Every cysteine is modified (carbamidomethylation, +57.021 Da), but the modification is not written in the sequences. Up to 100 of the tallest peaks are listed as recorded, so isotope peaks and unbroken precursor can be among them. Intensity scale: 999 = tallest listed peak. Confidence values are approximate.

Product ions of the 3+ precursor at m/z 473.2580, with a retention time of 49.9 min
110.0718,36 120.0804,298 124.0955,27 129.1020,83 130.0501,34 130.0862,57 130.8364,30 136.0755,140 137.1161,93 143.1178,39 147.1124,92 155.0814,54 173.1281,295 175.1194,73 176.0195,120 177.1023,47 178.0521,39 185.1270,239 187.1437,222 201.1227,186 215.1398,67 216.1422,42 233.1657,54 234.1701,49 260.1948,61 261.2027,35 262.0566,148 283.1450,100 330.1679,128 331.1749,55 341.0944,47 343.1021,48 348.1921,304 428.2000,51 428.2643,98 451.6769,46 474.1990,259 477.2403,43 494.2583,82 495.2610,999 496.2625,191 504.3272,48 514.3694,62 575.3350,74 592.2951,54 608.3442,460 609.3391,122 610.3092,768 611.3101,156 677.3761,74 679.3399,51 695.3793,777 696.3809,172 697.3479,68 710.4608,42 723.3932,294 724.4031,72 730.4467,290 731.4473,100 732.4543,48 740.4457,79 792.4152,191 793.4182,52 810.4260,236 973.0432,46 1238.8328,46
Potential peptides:
  K(+8)PGGFDISLFYR(+10), probability 0.99
Theoretical neutral mass: 1416.7521 Da; Share of listed intensity explained: 65%; Bond coverage: 6 of 11; Source protein: X-ray repair cross-complementing protein 6 (XRCC6, P12956); Neutral mass: 1416.752 Da; Residues the ladder does not order: K1-D6
Ions assigned: 120.0804 immonium F, 136.0755 immonium Y, 155.0814 PG internal, 173.1281 IS-CO internal, 185.1270 y_1, 201.1227 IS internal, 348.1921 y_2, 474.1990 PGGFD internal, 495.2610 y_3, 496.2625 y_3 M+1, 592.2951 b_6-H2O, 608.3442 y_4, 610.3092 b_6, 611.3101 b_6 M+1, 695.3793 y_5, 696.3809 y_5 M+1, 723.3932 b_7, 724.4031 b_7 M+1, 792.4152 b_8-H2O, 793.4182 b_8-H2O M+1, 810.4260 b_8

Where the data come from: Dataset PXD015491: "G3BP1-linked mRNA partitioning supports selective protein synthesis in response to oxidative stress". Taxon: Homo sapiens. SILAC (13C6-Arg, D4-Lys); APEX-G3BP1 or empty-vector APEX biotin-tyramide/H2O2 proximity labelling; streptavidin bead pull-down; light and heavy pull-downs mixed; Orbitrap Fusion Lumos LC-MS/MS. Experimental condition: strain: PC-3; material: cells; extract: streptavidin pull-down of APEX-biotinylated proteins; silac mix: light empty-vector APEX control and heavy APEX-G3BP1. Cleaved with trypsin. Fragmentation was carried out by HCD, with Orbitrap Fusion Lumos as the instrument.